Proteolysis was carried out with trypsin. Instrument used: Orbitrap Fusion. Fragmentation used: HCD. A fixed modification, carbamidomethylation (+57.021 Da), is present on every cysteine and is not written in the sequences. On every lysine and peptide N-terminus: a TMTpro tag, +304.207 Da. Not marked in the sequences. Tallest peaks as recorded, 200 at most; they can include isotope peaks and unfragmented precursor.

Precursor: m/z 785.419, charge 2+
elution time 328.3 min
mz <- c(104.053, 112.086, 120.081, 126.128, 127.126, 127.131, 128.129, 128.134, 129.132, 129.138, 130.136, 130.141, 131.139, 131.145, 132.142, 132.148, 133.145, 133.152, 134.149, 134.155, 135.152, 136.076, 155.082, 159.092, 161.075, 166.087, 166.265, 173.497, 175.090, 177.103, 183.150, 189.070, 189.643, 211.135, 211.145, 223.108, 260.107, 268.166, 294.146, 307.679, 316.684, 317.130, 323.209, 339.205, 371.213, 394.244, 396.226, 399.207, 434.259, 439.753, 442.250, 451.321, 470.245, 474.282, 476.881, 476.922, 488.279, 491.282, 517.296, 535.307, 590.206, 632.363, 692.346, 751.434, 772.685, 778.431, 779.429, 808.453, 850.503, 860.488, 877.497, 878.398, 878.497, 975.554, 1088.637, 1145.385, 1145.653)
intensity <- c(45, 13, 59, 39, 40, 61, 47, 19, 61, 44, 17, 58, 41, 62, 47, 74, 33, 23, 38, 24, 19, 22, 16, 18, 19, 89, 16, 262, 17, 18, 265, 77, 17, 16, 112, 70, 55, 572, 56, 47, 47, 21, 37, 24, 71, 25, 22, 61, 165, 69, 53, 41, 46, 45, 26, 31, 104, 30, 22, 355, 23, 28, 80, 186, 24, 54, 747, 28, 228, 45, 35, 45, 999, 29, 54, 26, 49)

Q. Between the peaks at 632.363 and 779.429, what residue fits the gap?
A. Observed difference: 147.066. Matching residue: phenylalanine (F). Residue mass: 147.068.

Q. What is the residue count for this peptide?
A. The peptide is 12 residues long.

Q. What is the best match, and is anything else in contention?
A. ETPFVPIGMAGF (0.99)

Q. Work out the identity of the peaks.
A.
y1+ 166.087
y2+ 223.108
y3+ 294.146
y7+ 692.346
b1+ 434.259
b2+ 535.307
b3+ 632.363
b4+ 779.429
b5+ 878.497
b6+ 975.554
b7+ 1088.637
b8+ 1145.653
b2-H2O+ 517.296
b5-H2O+ 860.488
a4+ 751.434
a5+ 850.503
int(GM-CO) 161.075
int(PI-CO) 183.150
int(GM) 189.070
int(PI) 211.145
int(GMA) 260.107
int(PIG) 268.166
int(GMAG) 317.130
int(PIGM) 399.207
int(PIGMA) 470.245
immonium M 104.053
immonium F 120.081
tag reporter 126.128
tag reporter 127.126
tag reporter 127.131
tag reporter 128.129
tag reporter 128.134
tag reporter 129.132
tag reporter 129.138
tag reporter 130.136
tag reporter 130.141
tag reporter 131.139
tag reporter 131.145
tag reporter 132.142
tag reporter 132.148
tag reporter 133.145
tag reporter 133.152
tag reporter 134.149
tag reporter 134.155
tag reporter 135.152

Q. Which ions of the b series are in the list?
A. b1, b2, b3, b4, b5, b6, b7 and b8.

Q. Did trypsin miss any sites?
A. Missed cleavages: none.

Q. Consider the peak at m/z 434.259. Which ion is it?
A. It is b1+ at m/z 434.259: the first residue (E), charge 1+.